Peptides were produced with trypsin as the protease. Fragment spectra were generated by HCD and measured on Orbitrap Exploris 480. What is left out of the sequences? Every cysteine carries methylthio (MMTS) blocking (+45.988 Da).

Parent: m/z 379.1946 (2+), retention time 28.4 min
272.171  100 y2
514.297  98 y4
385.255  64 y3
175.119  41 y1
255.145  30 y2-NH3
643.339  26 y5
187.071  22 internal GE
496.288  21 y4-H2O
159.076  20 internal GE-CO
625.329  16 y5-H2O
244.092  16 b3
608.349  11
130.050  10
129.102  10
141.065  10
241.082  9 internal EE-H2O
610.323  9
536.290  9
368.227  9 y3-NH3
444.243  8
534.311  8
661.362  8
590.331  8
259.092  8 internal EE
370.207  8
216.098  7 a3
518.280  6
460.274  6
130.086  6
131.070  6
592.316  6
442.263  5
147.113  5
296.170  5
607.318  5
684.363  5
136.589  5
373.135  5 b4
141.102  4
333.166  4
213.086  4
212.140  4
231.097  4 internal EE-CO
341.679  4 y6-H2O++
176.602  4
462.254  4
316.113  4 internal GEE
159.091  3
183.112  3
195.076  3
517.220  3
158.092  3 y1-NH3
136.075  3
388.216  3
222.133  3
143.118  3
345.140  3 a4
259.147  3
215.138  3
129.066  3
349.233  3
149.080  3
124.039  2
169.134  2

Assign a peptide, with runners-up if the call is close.
GGEELPR [99%]

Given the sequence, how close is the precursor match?
-2.6 ppm, based on a calculated m/z of 379.1956.

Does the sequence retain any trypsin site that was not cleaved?
It has none.

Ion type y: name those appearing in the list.
y1, y2, y3, y4 and y5.